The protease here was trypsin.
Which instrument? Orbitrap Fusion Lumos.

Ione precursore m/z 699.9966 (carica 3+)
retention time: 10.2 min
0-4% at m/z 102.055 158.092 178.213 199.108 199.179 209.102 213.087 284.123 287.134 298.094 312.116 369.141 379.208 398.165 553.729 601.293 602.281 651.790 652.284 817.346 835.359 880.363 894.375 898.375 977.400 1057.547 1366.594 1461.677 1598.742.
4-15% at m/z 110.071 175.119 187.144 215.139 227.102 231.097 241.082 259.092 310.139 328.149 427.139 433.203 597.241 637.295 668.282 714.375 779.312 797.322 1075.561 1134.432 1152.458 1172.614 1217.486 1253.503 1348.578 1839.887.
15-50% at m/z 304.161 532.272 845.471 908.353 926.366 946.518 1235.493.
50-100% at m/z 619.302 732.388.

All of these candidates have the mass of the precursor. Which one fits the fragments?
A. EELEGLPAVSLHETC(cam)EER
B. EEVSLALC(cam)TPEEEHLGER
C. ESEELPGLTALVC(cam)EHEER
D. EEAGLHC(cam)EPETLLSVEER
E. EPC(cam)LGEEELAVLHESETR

EEAGLHC(cam)EPETLLSVEER, labeled D.

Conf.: firm, 99%
Peak identities:
* 102.055 = a1
* 110.071 = imm. H
* 158.092 = y1-NH3
* 175.119 = y1
* 187.144 = internal-TL-CO
* 199.108 = internal-EP-CO
* 215.139 = internal-TL
* 227.102 = internal-EP
* 231.097 = a2
* 241.082 = b2-H2O
* 259.092 = b2
* 287.134 = y2-NH3
* 298.094 = internal-HC(cam)
* 304.161 = y2
* 310.139 = internal-PET-H2O
* 312.116 = b3-H2O
* 328.149 = internal-PET
* 369.141 = b4-H2O
* 379.208 = internal-AGLH
* 427.139 = internal-HC(cam)E
* 433.203 = y3
* 532.272 = y4
* 601.293 = y5-H2O
* 602.281 = y5-NH3
* 619.302 = y5
* 637.295 = b6
* 714.375 = y6-H2O
* 732.388 = y6
* 779.312 = b7-H2O
* 797.322 = b7
* 845.471 = y7
* 898.375 = a8
* 908.353 = b8-H2O
* 926.366 = b8
* 946.518 = y8
* 1057.547 = y9-H2O
* 1075.561 = y9
* 1152.458 = b10
* 1172.614 = y10
* 1235.493 = b11-H2O
* 1253.503 = b11
* 1348.578 = b12-H2O
* 1366.594 = b12
* 1461.677 = y12
* 1598.742 = y13
* 1839.887 = y16